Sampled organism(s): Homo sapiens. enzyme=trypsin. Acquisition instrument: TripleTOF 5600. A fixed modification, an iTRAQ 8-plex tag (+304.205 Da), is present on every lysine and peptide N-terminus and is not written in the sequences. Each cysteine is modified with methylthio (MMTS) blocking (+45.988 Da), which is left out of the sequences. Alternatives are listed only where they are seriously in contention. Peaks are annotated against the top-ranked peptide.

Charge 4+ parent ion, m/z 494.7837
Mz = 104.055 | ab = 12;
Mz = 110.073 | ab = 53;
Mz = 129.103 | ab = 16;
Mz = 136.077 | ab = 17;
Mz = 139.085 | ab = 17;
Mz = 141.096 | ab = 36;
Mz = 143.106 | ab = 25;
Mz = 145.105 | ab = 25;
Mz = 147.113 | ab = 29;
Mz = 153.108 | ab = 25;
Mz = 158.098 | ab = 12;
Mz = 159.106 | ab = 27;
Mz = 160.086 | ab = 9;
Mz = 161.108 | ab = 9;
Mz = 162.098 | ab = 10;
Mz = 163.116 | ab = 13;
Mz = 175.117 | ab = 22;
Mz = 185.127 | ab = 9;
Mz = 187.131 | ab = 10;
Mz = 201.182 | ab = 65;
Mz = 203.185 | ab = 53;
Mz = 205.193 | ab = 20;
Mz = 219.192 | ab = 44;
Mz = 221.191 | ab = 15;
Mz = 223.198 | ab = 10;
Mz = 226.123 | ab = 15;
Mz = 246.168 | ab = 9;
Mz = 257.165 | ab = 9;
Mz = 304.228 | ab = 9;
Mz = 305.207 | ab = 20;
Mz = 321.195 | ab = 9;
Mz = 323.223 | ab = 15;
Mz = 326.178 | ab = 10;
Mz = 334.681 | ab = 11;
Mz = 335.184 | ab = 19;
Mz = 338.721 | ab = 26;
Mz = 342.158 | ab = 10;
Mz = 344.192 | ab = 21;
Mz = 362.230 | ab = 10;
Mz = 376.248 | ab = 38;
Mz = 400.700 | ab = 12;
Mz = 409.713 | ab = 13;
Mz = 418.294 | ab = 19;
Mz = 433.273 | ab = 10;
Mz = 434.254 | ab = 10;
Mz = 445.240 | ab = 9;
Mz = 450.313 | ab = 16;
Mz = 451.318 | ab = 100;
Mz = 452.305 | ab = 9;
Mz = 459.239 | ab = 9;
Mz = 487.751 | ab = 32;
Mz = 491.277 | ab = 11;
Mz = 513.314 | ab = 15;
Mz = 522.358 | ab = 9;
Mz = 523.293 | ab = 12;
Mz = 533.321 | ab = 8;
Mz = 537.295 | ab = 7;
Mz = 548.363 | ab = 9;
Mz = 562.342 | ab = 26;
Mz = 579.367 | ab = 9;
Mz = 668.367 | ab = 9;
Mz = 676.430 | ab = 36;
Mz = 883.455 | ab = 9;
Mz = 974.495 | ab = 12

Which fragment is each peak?
immonium M: 104.055
immonium H: 110.073
b4-H2O++: 335.184
y3++: 338.721
b4++: 344.192
b1: 376.248
b5-H2O++: 400.700
b5++: 409.713
y1: 451.318
b6++: 459.239
b7++: 487.751
b2: 513.314
b8++: 537.295
y2-NH3: 562.342
y2: 579.367
y3: 676.430
b7: 974.495

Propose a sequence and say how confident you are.
  AHSSMVGVNLPQK, probability 99%

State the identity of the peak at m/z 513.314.
The ion b2 accounts for m/z 513.314: the first 2 residues (AH), charge 1+.

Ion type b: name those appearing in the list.
b1, b2, b4, b5, b6, b7 and b8.

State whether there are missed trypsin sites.
The peptide contains none.